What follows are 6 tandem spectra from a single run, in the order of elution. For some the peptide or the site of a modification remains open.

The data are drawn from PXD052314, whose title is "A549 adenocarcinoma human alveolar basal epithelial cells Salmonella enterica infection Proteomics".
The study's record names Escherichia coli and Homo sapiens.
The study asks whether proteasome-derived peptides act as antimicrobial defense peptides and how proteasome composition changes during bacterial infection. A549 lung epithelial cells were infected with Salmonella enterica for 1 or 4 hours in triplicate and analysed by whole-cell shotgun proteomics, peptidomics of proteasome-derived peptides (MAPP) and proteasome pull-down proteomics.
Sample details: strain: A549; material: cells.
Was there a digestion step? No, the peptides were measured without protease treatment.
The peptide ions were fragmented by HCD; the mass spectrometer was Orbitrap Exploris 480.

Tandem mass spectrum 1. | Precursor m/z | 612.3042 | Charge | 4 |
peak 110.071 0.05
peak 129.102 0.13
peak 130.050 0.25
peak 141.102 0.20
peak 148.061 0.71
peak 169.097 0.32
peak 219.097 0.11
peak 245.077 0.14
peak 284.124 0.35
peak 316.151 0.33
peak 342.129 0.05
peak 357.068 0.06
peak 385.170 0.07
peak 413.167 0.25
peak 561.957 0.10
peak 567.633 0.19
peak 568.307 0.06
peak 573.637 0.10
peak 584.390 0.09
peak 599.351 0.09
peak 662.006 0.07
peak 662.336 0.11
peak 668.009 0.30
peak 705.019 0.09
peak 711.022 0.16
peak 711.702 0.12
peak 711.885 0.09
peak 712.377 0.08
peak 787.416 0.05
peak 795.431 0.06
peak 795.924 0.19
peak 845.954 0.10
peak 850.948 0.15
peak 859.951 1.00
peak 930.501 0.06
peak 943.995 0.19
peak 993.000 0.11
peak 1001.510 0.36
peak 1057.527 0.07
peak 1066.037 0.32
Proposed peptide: EGLEERPQRKAQPAQPADEPAE - 90%
Calculated mass: 2445.1884 Da
Matched intensity: 78%
Protein's organism: Homo sapiens
Assigned peaks: [(130.05, "y1-18"), (141.10, "internal PA-28"), (148.06, "y1"), (169.10, "internal PA"), (219.10, "y2"), (245.08, "internal DE"), (284.12, "internal PAD"), (316.15, "y3"), (342.13, "internal DEP"), (413.17, "internal PADE"), (573.64, "b15^3+"), (668.01, "b18^3+"), (711.02, "b19^3+"), (787.42, "b14-17^2+"), (795.92, "b14^2+"), (850.95, "b15-18^2+"), (859.95, "b15^2+"), (944.00, "b17^2+"), (993.00, "b18-17^2+"), (1001.51, "b18^2+"), (1057.53, "b19-17^2+"), (1066.04, "b19^2+")]

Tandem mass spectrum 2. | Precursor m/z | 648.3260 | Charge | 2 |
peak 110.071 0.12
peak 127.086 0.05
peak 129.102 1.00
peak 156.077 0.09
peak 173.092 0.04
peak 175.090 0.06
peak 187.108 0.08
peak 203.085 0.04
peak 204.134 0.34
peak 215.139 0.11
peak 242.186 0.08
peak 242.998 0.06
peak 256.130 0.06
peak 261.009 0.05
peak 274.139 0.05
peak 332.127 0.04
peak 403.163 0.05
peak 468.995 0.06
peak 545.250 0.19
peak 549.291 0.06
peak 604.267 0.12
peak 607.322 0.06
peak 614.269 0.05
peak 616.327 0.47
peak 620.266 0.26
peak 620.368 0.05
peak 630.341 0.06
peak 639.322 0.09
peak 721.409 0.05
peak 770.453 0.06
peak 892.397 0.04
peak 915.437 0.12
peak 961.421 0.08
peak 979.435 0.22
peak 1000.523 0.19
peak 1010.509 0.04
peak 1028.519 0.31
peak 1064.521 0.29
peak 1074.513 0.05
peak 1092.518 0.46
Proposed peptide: EIMRAGM[Oxidation]SSLKG - 45%; EIM[Oxidation]RAGMSSLKG - 45%
Protein's organism: Homo sapiens
Assigned peaks, assuming the first: [(187.11, "y2-17"), (204.13, "y2"), (215.14, "a2"), (616.33, "p-64^2+"), (639.32, "p-18^2+"), (892.40, "b8"), (915.44, "b9-64"), (961.42, "b9-18"), (979.44, "b9"), (1028.52, "b10-64"), (1064.52, "a10"), (1074.51, "b10-18"), (1092.52, "b10")]

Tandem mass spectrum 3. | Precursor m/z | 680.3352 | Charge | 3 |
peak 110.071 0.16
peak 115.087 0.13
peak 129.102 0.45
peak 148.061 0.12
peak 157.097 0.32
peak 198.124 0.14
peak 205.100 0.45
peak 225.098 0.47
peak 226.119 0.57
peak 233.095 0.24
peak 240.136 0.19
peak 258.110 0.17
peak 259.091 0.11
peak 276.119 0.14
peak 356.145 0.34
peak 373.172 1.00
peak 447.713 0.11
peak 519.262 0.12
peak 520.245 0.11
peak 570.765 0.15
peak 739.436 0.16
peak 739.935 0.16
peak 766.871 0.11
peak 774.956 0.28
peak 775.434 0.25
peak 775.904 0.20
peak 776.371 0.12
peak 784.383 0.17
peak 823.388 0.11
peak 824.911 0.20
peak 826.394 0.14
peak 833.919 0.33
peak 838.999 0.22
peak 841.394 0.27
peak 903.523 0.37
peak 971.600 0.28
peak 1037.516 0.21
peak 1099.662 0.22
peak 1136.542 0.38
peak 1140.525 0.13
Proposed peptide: KEMKKNPMTNYTTVPQE - 90%
Calculated mass: 2037.9863 Da
Matched intensity: 28%
Assigned peaks: [(148.06, "y1"), (240.14, "b2-18"), (258.11, "y2-18"), (259.09, "y2-17"), (276.12, "y2"), (356.15, "y3-17"), (373.17, "y3"), (784.38, "b13^2+"), (824.91, "b14-18^2+"), (833.92, "b14^2+")]

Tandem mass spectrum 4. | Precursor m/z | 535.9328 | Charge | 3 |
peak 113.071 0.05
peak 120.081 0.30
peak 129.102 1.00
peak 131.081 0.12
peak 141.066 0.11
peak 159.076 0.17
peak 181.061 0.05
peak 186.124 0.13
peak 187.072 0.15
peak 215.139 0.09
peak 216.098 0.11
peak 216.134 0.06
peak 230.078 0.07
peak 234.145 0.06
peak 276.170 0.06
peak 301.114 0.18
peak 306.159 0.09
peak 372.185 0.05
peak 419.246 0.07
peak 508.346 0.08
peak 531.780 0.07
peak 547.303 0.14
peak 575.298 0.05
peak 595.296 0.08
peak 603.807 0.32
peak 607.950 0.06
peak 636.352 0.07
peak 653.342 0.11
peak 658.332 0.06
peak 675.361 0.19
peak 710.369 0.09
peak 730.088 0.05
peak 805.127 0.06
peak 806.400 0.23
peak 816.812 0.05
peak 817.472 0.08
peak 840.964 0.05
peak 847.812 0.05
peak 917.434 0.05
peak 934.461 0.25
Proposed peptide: ADNVGSKQMQQIRM - 99%
Calculated mass: 1604.7763 Da
Matched intensity: 48%
Assigned peaks: [(159.08, "a2"), (187.07, "b2"), (216.13, "internal SK"), (230.08, "internal DN"), (301.11, "b3"), (306.16, "y2"), (419.25, "y3"), (531.78, "y8^2+"), (547.30, "y4"), (575.30, "y9^2+"), (595.30, "y10-17^2+"), (603.81, "y10^2+"), (653.34, "y11^2+"), (658.33, "y5-17"), (675.36, "y5"), (710.37, "y12^2+"), (806.40, "y6"), (917.43, "y7-17"), (934.46, "y7")]

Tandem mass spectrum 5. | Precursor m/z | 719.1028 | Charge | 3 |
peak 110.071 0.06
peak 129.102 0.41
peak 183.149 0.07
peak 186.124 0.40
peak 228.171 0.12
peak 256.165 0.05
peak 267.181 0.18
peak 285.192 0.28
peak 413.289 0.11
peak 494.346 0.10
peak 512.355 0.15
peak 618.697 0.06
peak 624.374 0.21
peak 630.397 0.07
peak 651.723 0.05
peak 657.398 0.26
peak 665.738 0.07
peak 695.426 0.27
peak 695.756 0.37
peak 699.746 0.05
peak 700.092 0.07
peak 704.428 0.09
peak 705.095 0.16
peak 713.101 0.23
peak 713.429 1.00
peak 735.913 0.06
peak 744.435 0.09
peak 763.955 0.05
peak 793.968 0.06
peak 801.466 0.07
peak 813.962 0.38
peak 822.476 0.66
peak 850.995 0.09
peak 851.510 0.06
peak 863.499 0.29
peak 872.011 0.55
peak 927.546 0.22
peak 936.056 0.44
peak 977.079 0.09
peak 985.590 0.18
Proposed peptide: GKVKVGVNGFGRIGRLVTRAA - 90%
Calculated mass: 2154.2862 Da
Matched intensity: 76%
Protein's organism: Homo sapiens
Assigned peaks: [(186.12, "b2"), (228.17, "internal KV"), (256.17, "internal VGV"), (267.18, "b3-18"), (285.19, "b3"), (413.29, "b4"), (494.35, "b5-18"), (512.36, "b5"), (624.37, "y18^3+"), (630.40, "y6"), (657.40, "y19^3+"), (700.09, "y20^3+"), (713.10, "p-18^3+"), (713.43, "p-17^3+"), (735.91, "y14-17^2+"), (744.44, "y14^2+"), (793.97, "y15^2+"), (813.96, "y16-17^2+"), (822.48, "y16^2+"), (863.50, "y17-17^2+"), (872.01, "y17^2+"), (927.55, "y18-17^2+"), (936.06, "y18^2+"), (977.08, "y19-17^2+"), (985.59, "y19^2+")]

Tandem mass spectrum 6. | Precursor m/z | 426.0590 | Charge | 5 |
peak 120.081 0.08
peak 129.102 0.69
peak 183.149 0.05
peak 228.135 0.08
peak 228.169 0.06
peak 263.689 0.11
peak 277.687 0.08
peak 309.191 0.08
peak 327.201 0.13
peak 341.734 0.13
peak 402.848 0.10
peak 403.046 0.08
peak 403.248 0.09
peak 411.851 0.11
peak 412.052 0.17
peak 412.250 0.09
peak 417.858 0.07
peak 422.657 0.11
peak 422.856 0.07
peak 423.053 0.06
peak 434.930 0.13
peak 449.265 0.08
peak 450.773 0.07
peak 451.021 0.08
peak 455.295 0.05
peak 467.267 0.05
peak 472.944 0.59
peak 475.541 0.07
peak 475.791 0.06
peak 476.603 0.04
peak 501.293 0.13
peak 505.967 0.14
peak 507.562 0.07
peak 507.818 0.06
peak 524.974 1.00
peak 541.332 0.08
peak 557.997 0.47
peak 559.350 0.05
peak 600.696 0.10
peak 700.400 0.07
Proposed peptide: [Acetyl]-GKVKVGVNGFGRIGRLVTRA - 90%
Calculated mass: 2125.2596 Da
Matched intensity: 58%
Protein's organism: Homo sapiens
Assigned peaks: [(120.08, "imm F"), (228.14, "b2"), (228.17, "internal KV"), (277.69, "b5^2+"), (309.19, "b3-18"), (327.20, "b3"), (422.66, "p-17^5+"), (422.86, "p-17^5+ isotope"), (423.05, "p-17^5+ 2nd isotope"), (434.93, "y12^3+"), (455.30, "b4"), (472.94, "y13^3+"), (505.97, "y14^3+"), (524.97, "y15^3+"), (541.33, "y10-17^2+"), (558.00, "y16^3+"), (600.70, "y17^3+"), (700.40, "y13-17^2+")]